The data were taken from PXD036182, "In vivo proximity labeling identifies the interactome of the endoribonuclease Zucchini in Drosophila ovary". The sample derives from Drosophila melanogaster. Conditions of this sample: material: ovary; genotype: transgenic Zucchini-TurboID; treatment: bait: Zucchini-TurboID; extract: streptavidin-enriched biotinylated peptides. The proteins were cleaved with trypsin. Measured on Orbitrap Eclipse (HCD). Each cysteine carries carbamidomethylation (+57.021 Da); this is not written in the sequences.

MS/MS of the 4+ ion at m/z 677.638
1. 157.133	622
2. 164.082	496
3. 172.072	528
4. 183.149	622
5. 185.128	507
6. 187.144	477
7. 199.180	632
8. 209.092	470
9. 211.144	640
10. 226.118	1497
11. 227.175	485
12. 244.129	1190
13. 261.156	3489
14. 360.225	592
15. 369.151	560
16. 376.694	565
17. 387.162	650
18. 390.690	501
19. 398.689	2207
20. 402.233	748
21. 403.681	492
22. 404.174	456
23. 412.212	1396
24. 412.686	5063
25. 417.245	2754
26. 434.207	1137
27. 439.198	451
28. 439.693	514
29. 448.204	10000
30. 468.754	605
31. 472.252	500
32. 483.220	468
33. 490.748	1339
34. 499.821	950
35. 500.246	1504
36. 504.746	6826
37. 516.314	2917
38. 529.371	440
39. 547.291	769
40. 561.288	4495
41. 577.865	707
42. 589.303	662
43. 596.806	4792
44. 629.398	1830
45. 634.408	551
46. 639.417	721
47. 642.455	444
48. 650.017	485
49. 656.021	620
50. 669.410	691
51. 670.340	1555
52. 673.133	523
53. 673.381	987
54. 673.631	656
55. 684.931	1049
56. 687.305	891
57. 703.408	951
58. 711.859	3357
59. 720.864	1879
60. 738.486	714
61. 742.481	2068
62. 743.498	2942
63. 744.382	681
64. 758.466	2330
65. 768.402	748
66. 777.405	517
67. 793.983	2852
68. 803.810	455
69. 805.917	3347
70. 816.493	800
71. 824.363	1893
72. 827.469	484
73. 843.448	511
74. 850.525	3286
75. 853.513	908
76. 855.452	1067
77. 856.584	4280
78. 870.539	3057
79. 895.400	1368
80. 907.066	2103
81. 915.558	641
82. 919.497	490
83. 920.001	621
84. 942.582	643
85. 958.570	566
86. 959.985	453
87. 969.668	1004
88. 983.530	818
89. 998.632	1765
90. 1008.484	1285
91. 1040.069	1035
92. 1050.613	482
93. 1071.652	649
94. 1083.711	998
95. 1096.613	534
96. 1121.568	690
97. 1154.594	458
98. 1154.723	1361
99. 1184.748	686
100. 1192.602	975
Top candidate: NGQ(+0.98)TREHALLAFTLGVKQLIVGVNK
Certainty: moderate
Alternative assignments: N(+0.98)GQTREHALLAFTLGVKQLIVGVNK - very low
Too few site-determining ions to place the modification firmly.
Measured neutral mass: 2706.523 Da
Matched peaks (first sequence):
| m/z | ion |
|---|---|
| 157.133 | internal-AL-CO |
| 172.072 | b2 |
| 185.128 | internal-AL |
| 199.180 | internal-LL-CO |
| 227.175 | internal-LL |
| 244.129 | y2-NH3 |
| 261.156 | y2 |
| 360.225 | y3 |
| 403.681 | b7-H2O++ |
| 404.174 | b7-NH3++ |
| 412.686 | b7++ |
| 417.245 | y4 |
| 439.198 | b8-H2O++ |
| 439.693 | b8-NH3++ |
| 448.204 | b8++ |
| 499.821 | y9++ |
| 504.746 | b9++ |
| 516.314 | y5 |
| 561.288 | b10++ |
| 577.865 | y11++ |
| 596.806 | b11++ |
| 629.398 | y6 |
| 634.408 | y12++ |
| 656.021 | b18+++ |
| 670.340 | b12++ |
| 673.133 | precursor-H2O++++ |
| 673.381 | precursor-NH3++++ |
| 673.631 | precursor-NH3++++ M+1 |
| 684.931 | y13++ |
| 687.305 | b6 |
| 711.859 | b13-H2O++ |
| 720.864 | b13++ |
| 742.481 | y7 |
| 758.466 | y14++ |
| 768.402 | b14-H2O++ |
| 777.405 | b14++ |
| 793.983 | y15++ |
| 805.917 | b15++ |
| 824.363 | b7 |
| 850.525 | y16++ |
| 853.513 | y8-NH3 |
| 855.452 | b16++ |
| 870.539 | y8 |
| 895.400 | b8 |
| 907.066 | y17++ |
| 919.497 | b17++ |
| 920.001 | b17++ M+1 |
| 942.582 | y18++ |
| 983.530 | b18++ |
| 998.632 | y9 |
| 1008.484 | b9 |
| 1040.069 | b19++ |
| 1096.613 | b20++ |
| 1121.568 | b10 |
| 1154.723 | y11 |
| 1192.602 | b11 |